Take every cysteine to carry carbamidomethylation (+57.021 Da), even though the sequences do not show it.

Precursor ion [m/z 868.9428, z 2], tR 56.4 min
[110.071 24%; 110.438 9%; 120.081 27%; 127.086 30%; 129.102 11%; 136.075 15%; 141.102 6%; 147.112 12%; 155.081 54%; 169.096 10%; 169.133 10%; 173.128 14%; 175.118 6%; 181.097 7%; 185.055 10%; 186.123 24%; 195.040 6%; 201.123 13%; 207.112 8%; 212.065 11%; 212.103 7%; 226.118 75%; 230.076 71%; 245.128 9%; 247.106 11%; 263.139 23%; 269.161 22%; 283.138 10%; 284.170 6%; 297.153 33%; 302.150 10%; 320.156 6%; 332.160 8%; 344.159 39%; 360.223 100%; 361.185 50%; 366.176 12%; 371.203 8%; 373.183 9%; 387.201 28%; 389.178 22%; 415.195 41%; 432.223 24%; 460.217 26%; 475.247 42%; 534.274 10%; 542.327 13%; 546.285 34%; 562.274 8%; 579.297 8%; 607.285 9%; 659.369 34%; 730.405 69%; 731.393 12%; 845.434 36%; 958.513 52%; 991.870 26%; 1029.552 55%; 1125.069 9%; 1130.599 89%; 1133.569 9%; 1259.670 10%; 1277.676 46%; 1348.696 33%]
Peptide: GPAYAFTALDALADGGVK, 0.99
Precursor error: -4.1 ppm | Share of listed intensity explained: 68% | Bond coverage: 14 of 17 | From protein: Pyrroline-5-carboxylate reductase 1, mitochondrial (PYCR1, P32322) | Order not shown by the fragments: G1-P2, G15-V17
Fragment assignments:
120.081,F immonium
127.086,a2
129.102,y1-18
136.075,Y immonium
141.102,internal PA-28
147.112,y1
155.081,b2
169.096,internal PA
226.118,b3
230.076,internal DGG
302.150,internal AFT-18
320.156,internal AFT
332.160,internal PAY
360.223,y4
361.185,a4
389.178,b4
432.223,a5
460.217,b5
475.247,y5
546.285,y6
607.285,b6
659.369,y7
730.405,y8
845.434,y9
958.513,y10
1029.552,y11
1130.599,y12
1277.676,y13
1348.696,y14

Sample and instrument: The sample was taken from Homo sapiens. Frag. method: HCD.